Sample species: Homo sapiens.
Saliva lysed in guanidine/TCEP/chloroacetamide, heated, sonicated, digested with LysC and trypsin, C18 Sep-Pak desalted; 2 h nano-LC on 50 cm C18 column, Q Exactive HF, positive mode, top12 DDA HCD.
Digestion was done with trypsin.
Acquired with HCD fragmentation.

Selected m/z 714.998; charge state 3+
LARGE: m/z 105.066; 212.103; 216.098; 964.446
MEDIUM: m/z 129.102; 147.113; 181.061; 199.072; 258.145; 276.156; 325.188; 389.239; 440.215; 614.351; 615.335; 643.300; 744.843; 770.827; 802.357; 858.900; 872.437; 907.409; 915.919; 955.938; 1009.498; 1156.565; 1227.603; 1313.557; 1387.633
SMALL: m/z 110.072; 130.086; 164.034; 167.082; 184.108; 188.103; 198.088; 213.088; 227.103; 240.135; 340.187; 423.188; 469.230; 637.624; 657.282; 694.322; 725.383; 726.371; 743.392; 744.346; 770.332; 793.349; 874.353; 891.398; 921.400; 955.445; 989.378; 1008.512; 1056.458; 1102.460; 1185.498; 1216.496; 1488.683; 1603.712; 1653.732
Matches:
#1 SQPNLDTC[Carbamidomethyl]AFHEQPELQ[Deamidated]K: 99%
Monoisotopic mass: 2141.9688 Da | Explained intensity: 71% | Cleavages seen: 15 of 17 | Measured neutral mass: 2141.972 Da
What each peak is: 147.113 is y1, 276.156 is y2, 389.239 is y3, 615.335 is y5, 743.392 is y6, 872.437 is y7, 1009.498 is y8, 1156.565 is y9, 1227.603 is y10, 1387.633 is y11, 694.322 is y11++, 1488.683 is y12, 744.843 is y12++, 1603.712 is y13, 802.357 is y13++, 858.900 is y14++, 915.919 is y15++, 964.446 is y16++, 643.300 is y16+++, 216.098 is b2, 129.102 is y1-H2O, 130.086 is y1-NH3, 258.145 is y2-H2O, 725.383 is y6-H2O, 726.371 is y6-NH3, 793.349 is y13-H2O++, 907.409 is y15-NH3++, 955.445 is y16-H2O++, 955.938 is y16-NH3++, 198.088 is b2-H2O, 199.072 is b2-NH3, 188.103 is a2, 184.108 is internal PN-CO, 212.103 is internal PN, 227.103 is internal PE, 325.188 is internal PNL, 340.187 is internal PEL, 440.215 is internal PNLD, 469.230 is internal PELQ[Deamidated], 110.072 is immonium H